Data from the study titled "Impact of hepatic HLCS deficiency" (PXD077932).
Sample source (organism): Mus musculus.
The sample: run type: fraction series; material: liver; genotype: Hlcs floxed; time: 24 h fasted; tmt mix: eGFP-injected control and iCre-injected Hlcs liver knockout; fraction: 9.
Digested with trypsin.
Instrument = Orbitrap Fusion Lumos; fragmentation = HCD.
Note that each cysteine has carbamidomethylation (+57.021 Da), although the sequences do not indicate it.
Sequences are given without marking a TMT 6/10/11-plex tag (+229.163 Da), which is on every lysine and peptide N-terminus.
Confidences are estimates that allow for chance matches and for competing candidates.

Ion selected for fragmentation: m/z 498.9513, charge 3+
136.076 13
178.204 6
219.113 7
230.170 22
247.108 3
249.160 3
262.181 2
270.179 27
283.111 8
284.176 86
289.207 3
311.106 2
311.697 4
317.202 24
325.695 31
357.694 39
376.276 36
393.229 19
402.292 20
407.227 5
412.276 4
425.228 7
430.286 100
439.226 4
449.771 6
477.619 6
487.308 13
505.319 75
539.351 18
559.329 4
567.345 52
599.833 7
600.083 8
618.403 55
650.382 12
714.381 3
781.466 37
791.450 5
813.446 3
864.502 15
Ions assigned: 136.076 immonium Y, 230.170 cleaved tag, 283.111 int M(ox)Y-CO, 284.176 b3 2+, 289.207 a1, 311.106 int M(ox)Y, 317.202 b1, 357.694 b4 2+, 376.276 y1, 402.292 a2, 412.276 b2-H2O, 430.286 b2, 439.226 b5 2+, 477.619 precursor-CH4SO 3+, 487.308 y2-H2O, 505.319 y2, 539.351 a3, 567.345 b3, 618.403 y3, 650.382 b4-CH4SO, 714.381 b4, 781.466 y4, 813.446 b5-CH4SO, 864.502 y5-CH4SO
Peptide: SLHM(ox)YLEK [0.99]
PTMs: oxidation on M4 | Formula: C62[13C]8H113N13[15N]2O18S | Calculated monoisotopic mass: 1493.8318 Da | Error: +0.2 ppm | Intensity explained: 82% | Backbone bonds with an ion: 7 of 7 | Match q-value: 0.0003 | Source protein: Enoyl-CoA delta isomerase 1, mitochondrial (Eci1, P42125) | Protein positions: 276-283 | Protein's organism: Mus musculus | Measured neutral mass: 1493.832 Da